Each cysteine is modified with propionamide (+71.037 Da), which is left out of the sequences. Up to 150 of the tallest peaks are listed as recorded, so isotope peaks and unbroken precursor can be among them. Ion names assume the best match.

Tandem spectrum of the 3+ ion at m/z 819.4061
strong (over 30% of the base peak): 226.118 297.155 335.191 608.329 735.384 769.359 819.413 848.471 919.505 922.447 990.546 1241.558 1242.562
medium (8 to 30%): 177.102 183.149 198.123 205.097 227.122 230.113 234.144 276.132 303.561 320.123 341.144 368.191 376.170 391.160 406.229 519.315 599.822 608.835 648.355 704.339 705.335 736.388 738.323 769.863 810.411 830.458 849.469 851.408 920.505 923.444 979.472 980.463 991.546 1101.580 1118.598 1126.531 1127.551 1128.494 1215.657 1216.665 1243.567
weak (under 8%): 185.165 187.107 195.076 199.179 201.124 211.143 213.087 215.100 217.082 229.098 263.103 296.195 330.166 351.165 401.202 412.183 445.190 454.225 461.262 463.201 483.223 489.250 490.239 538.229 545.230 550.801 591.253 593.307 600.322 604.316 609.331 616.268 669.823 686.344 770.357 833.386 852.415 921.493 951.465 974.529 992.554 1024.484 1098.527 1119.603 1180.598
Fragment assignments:
m/z 234.144: y2
m/z 335.191: y3
m/z 406.229: y4
m/z 519.315: y5
m/z 648.355: y6
m/z 735.384: y7
m/z 368.191: y7 2+
m/z 848.471: y8
m/z 919.505: y9
m/z 990.546: y10
m/z 1118.598: y11
m/z 1215.657: y12
m/z 608.329: y12 2+
m/z 211.143: b2
m/z 489.250: b4
m/z 704.339: b6
m/z 851.408: b7
m/z 922.447: b8
m/z 979.472: b9
m/z 1126.531: b10
m/z 1241.558: b11
m/z 830.458: y8-H2O
m/z 1101.580: y11-NH3
m/z 550.801: y11-H2O 2+
m/z 599.822: y12-NH3 2+
m/z 833.386: b7-H2O
m/z 183.149: a2
m/z 819.413: p 3+
m/z 177.102: int. GF-CO
m/z 198.123: int. PQ-CO
m/z 201.124: int. LS
m/z 205.097: int. GF
m/z 213.087: int. DP
m/z 217.082: int. SE
m/z 226.118: int. PQ
m/z 229.098: int. PM
m/z 263.103: int. FD
m/z 276.132: int. QF
m/z 297.155: int. PQA
m/z 320.123: int. GFD
m/z 330.166: int. LSE
m/z 341.144: int. DPQ
m/z 376.170: int. PMF
m/z 391.160: int. AGFD
m/z 401.202: int. ALSE
m/z 412.183: int. DPQA
m/z 463.201: int. PMFS
m/z 591.253: int. PMFSQ
m/z 738.323: int. PMFSQF
m/z 227.122: int. PQ isotope
m/z 600.322: y12-NH3 2+ isotope
m/z 608.835: y12 2+ isotope
m/z 609.331: y12 2+ 2nd isotope
m/z 736.388: y7 isotope
m/z 849.469: y8 isotope
m/z 852.415: b7 isotope
m/z 920.505: y9 isotope
m/z 923.444: b8 isotope
m/z 991.546: y10 isotope
m/z 992.554: y10 2nd isotope
m/z 1119.603: y11 isotope
m/z 1216.665: y12 isotope
m/z 1242.562: b11 isotope
m/z 1243.567: b11 2nd isotope
Call: LPMFSQFAGFDPQAALSEIATSK
Certainty: 90%
Modifications: none; Molecular formula: C112H170N26O34S; Calculated monoisotopic mass: 2455.2093 Da; Mass error: -5.2 ppm; Intensity explained: 84%; Backbone bonds with an ion: 18 of 22

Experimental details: Material from Bos taurus was analysed. Kidney cortex and medulla powder was lysed, separated by SDS-PAGE, and each lane cut into 10 slices for in-gel trypsin digestion. Peptides were run on EASY-nLC 1200 C18 nanoLC with a Q Exactive HF Orbitrap; slice data merged per animal. The sample: strain: German Holstein; material: kidney cortex and medulla; medium: total mixed ration, 15% crude protein. The proteins underwent trypsin digestion. Mass spectrometer used: Q Exactive HF.